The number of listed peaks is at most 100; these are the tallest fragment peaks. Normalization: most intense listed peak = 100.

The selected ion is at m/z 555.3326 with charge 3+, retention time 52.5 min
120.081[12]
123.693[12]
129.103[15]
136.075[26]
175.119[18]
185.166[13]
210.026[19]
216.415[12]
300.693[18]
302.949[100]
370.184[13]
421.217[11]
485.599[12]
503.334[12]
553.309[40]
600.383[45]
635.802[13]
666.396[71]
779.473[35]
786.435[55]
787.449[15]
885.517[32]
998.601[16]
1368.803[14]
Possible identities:
* RGEPLILVGEPSIKR - high
Mods: none
Mass error: -1.3 ppm
Intensity explained: 54%
Bond coverage: 7 of 14
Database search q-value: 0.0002
Protein's organism: Homo sapiens
Observed mass: 1662.976 Da
Fragment assignments: b6 (666.396), y7 (786.435), y5 (600.383), b5 (553.309), b7 (779.473), y8 (885.517), y1 (175.119), y5++ (300.693), y9 (998.601), y4 (503.334)

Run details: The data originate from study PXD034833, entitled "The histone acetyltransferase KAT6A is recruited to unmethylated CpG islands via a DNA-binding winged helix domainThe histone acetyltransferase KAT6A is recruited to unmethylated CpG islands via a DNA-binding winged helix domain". Species of origin: Homo sapiens. Sample details: strain: HEK293; material: cells; extract: FLAG immunoprecipitation. Digestion of the proteins employed trypsin. Mass spectrometer Q Exactive HF, fragmentation HCD.